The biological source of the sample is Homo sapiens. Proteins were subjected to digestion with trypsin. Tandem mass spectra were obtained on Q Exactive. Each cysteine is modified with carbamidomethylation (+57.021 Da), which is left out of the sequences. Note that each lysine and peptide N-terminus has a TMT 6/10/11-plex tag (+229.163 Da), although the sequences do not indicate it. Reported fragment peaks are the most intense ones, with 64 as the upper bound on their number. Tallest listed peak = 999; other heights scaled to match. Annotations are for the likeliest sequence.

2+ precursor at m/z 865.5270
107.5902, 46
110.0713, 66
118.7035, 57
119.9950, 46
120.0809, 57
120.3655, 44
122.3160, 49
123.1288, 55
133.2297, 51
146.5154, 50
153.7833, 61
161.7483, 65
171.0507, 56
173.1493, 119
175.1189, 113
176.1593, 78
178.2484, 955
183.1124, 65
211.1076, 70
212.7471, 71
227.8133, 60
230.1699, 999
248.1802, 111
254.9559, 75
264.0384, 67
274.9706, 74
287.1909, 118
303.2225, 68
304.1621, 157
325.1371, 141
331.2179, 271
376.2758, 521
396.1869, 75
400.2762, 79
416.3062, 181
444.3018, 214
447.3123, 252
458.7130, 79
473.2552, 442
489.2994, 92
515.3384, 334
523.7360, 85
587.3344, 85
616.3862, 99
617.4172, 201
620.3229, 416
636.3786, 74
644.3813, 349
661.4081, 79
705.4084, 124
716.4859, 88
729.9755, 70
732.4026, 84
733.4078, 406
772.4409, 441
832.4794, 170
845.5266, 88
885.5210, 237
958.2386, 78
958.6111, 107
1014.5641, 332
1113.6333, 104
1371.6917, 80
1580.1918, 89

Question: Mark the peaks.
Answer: 376.2758: y1 +K, 447.3123: y2 +A, 617.4172: y4 +GI, 716.4859: y5 +V, 845.5266: y6 +E, 958.6111: y7 +L, 331.2179: b1 +T, 444.3018: b2 +L, 515.3384: b3 +A, 644.3813: b4 +E, 772.4409: b5 +Q, 885.5210: b6 +L, 1014.5641: b7 +E, 1113.6333: b8 +V, 303.2225: a1, 416.3062: a2, 616.3862: a4, 230.1699: intact tag

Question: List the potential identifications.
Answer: TLAEQLEVGIAK
ID confidence: very high

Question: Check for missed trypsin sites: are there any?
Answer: Missed cleavages: none.

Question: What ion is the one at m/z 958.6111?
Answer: The ion at m/z 958.6111 is y7, corresponding to the last 7 residues (LEVGIAK), charge 1+.

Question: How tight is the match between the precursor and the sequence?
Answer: The calculated m/z comes out at 865.5268, for an error of +0.2 ppm.

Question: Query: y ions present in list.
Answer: y1, y2, y4, y5, y6 and y7.